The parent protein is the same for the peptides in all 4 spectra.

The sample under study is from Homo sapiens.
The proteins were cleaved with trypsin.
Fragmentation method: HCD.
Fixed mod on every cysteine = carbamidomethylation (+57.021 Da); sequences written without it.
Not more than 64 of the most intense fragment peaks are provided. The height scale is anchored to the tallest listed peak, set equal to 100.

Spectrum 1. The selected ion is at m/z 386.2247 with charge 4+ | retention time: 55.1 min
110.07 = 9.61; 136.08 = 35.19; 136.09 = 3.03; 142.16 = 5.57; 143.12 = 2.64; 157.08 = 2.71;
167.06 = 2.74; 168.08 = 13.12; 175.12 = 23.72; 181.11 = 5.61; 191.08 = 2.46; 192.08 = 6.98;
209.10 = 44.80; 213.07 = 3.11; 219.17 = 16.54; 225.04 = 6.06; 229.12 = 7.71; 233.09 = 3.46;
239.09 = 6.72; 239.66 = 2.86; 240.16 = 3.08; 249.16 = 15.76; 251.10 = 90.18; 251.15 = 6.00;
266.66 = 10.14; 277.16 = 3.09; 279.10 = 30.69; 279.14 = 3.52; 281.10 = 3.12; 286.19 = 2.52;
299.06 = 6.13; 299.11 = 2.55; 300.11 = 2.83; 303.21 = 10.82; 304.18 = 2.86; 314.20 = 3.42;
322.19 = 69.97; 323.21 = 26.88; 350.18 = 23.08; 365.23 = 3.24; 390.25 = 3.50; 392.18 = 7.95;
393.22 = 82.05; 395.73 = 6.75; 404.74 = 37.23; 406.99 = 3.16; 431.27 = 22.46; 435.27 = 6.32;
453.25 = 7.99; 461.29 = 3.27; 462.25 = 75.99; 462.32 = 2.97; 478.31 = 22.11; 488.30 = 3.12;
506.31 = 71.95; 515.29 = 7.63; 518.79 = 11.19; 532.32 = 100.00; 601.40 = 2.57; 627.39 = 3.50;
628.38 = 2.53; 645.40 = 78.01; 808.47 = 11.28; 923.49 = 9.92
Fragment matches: 175.12: y1 +R, 303.21: y2 +K, 431.27: y3 +Q, 532.32: y4 +T, 266.66: y4++, 645.40: y5 +L, 323.21: y5++, 808.47: y6 +Y, 404.74: y6++, 923.49: y7 +D, 462.25: y7++, 518.79: y8++ +I, 209.10: b2 +AH, 322.19: b3 +L, 393.22: b4 +A, 506.31: b5 +L, 286.19: y2-NH3, 515.29: y4-NH3, 627.39: y5-H2O, 628.38: y5-NH3, 314.20: y5-H2O++, 395.73: y6-H2O++, 453.25: y7-H2O++, 304.18: b3-H2O, 181.11: a2, 365.23: a4, 478.31: a5, 229.12: internal ID, 251.10: internal DY-CO, 251.15: internal HL, 279.10: internal DY, 392.18: internal IDY, 435.27: internal HLAL, 110.07: immonium H, 136.08: immonium Y
Rank 1: AHLALIDYLTQKR
Match confidence: firm

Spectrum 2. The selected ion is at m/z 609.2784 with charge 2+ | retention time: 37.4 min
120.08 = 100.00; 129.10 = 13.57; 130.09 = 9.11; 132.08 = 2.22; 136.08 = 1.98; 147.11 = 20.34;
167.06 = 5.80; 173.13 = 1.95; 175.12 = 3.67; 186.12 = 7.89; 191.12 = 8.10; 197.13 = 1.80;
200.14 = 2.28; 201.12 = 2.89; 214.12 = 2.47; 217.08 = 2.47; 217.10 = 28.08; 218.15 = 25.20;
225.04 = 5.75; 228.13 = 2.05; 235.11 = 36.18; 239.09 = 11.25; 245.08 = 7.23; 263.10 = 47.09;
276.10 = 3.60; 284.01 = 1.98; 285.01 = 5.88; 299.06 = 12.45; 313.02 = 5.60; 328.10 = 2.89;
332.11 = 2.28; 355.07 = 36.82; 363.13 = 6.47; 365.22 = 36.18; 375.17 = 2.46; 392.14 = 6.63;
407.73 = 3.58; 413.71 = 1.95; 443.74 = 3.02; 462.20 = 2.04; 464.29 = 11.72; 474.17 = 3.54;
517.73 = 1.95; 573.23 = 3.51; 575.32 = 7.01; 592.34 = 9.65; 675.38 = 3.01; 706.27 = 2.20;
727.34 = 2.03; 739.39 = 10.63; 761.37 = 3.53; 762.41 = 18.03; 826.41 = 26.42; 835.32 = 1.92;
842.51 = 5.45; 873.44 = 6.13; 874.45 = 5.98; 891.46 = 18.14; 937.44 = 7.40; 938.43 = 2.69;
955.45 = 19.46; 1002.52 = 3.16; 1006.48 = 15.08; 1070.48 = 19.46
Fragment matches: 147.11: y1 +K, 218.15: y2 +A, 365.22: y3 +F, 464.29: y4 +V, 592.34: y5 +Q, 739.39: y6 +M(+15.99), 826.41: y7 +S, 413.71: y7++, 955.45: y8 +E, 1070.48: y9 +D, 263.10: b2 +FD, 392.14: b3 +E, 129.10: y1-H2O, 130.09: y1-NH3, 200.14: y2-H2O, 201.12: y2-NH3, 575.32: y5-NH3, 675.38: y6-CH4SO, 762.41: y7-CH4SO, 891.46: y8-CH4SO, 937.44: y8-H2O, 938.43: y8-NH3, 1006.48: y9-CH4SO, 835.32: b7-H2O, 235.11: a2, 217.08: internal ES, 228.13: internal QV, 245.08: internal DE, 276.10: internal M(+15.99)Q, 332.11: internal DES, 363.13: internal SM(+15.99)Q, 375.17: internal M(+15.99)QV, 462.20: internal SM(+15.99)QV, 120.08: immonium F
Rank 1: FDESM(+15.99)QVFAK
Match confidence: firm

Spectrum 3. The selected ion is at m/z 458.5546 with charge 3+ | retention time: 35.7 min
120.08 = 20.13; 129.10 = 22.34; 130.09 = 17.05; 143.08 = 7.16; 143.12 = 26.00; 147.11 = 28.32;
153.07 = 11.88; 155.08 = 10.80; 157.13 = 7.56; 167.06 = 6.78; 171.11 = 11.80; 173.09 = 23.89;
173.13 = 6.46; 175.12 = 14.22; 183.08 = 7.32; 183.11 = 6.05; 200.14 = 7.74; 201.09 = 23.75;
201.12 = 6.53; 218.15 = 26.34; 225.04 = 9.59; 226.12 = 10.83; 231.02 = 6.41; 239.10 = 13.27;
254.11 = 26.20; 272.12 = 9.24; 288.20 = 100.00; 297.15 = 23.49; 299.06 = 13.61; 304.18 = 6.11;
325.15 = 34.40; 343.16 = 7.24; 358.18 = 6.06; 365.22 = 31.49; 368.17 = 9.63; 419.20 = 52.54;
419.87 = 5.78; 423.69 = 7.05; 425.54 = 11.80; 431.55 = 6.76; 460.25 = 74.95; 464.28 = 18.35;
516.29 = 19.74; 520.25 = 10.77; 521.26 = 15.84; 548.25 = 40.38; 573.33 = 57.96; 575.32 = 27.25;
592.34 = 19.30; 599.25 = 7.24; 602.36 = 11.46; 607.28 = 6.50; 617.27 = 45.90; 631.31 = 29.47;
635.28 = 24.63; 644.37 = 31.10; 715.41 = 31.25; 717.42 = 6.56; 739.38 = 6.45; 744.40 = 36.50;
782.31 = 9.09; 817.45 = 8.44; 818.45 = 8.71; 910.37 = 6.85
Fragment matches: 147.11: y1 +K, 218.15: y2 +A, 365.22: y3 +F, 183.11: y3++, 464.28: y4 +V, 592.34: y5 +Q, 739.38: y6 +M(+15.99), 304.18: b2 +RF, 419.20: b3 +D, 548.25: b4 +E, 635.28: b5 +S, 782.31: b6 +M(+15.99), 910.37: b7 +Q, 129.10: y1-H2O, 130.09: y1-NH3, 200.14: y2-H2O, 201.12: y2-NH3, 575.32: y5-NH3, 617.27: b5-H2O, 520.25: a4, 607.28: a5, 120.08: immonium F
Rank 1: RFDESM(+15.99)QVFAK
Match confidence: firm

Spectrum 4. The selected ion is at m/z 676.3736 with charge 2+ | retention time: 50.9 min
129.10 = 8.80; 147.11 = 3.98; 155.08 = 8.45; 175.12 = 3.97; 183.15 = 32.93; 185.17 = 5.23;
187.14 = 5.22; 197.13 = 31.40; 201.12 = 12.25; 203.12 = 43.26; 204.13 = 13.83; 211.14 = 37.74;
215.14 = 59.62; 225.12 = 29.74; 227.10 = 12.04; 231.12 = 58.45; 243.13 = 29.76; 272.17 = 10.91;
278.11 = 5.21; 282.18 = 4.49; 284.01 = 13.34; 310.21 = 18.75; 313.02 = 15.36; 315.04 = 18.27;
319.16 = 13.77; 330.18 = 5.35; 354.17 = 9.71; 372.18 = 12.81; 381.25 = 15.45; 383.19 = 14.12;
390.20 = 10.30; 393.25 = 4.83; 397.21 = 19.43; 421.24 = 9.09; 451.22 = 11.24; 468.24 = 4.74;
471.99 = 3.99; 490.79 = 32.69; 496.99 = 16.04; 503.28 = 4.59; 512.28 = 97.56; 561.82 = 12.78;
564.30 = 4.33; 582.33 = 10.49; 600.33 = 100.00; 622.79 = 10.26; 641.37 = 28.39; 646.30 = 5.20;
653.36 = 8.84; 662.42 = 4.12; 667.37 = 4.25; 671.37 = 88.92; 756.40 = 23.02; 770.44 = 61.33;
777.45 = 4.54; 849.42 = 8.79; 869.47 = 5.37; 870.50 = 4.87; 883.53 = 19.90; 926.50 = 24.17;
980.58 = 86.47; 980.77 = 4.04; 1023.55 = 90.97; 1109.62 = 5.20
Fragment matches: 147.11: y1 +K, 204.13: y2 +G, 319.16: y3 +D, 390.20: y4 +A, 600.33: y6 +PL, 671.37: y7 +A, 770.44: y8 +V, 883.53: y9 +L, 980.58: y10 +P, 490.79: y10++, 1109.62: y11 +E, 243.13: b2 +Q(+0.98)L, 372.18: b3 +E, 129.10: y1-H2O, 582.33: y6-H2O, 653.36: y7-H2O, 225.12: b2-H2O, 354.17: b3-H2O, 451.22: b4-H2O, 564.30: b5-H2O, 215.14: a2, 667.37: precursor-H2O++, 183.15: internal PL-CO, 211.14: internal PL, 227.10: internal EP, 282.18: internal APL, 310.21: internal PLV, 381.25: internal PLVA, 397.21: internal PLAD
Rank 1: Q(+0.98)LEPLVAPLADGK
Match confidence: firm

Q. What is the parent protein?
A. Vam6/Vps39-like protein (VPS39, Q96JC1).

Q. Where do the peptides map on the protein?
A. QLEPLVAPLADGK (205-217), RFDESMQVFAK (361-371), FDESMQVFAK (362-371), AHLALIDYLTQKR (412-424).

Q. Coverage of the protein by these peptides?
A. 4% (37 of 886 residues).